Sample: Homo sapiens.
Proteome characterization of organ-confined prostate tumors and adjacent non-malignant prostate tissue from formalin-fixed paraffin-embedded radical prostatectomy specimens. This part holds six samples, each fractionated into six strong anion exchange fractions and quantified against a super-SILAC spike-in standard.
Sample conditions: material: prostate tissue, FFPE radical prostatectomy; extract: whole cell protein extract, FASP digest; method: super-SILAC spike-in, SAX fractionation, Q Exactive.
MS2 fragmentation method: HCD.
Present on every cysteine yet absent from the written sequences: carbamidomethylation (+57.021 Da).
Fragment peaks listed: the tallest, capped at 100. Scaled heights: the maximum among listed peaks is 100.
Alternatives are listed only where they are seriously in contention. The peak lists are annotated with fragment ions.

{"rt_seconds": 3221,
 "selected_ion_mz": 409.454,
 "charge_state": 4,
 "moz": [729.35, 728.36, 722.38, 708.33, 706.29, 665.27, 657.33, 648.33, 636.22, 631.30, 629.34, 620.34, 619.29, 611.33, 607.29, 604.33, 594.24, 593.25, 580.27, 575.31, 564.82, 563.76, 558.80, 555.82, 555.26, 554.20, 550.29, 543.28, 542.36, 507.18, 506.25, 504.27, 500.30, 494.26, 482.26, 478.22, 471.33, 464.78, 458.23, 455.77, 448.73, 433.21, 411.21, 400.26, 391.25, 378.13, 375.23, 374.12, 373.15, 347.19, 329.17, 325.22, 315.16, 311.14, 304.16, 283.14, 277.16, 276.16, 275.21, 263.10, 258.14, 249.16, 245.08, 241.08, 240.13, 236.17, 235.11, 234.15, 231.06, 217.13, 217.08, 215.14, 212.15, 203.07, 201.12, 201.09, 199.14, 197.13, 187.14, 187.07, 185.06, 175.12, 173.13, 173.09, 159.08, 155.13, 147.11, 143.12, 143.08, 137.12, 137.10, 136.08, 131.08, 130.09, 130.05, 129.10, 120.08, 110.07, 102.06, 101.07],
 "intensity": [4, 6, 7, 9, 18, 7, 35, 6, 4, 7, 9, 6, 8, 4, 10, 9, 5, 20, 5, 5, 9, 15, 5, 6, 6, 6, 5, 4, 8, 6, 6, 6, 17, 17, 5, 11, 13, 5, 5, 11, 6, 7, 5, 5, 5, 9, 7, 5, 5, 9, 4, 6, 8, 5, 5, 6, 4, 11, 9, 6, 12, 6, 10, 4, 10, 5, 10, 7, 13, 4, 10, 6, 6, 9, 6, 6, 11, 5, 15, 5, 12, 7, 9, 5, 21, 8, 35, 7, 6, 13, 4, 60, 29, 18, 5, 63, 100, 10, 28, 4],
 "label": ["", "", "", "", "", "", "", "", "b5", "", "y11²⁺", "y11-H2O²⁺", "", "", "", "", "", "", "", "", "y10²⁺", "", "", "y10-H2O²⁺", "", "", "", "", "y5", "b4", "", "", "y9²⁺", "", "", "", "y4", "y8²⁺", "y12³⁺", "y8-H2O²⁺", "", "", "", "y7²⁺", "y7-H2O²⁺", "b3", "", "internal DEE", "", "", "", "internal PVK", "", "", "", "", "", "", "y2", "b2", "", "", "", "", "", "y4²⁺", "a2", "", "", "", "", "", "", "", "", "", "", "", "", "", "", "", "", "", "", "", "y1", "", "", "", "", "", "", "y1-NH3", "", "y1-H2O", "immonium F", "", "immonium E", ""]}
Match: FDDEEAEEKAPVKK
Est. probability: 0.99
Could also be: none close
Bonds covered: 10 of 13
From protein: Nucleophosmin (NPM1, P06748)
Residues: 181-194
Measured neutral mass: 1633.787 Da
Residues whose order the peaks leave open: F1-D2, E8-K9, P11-V12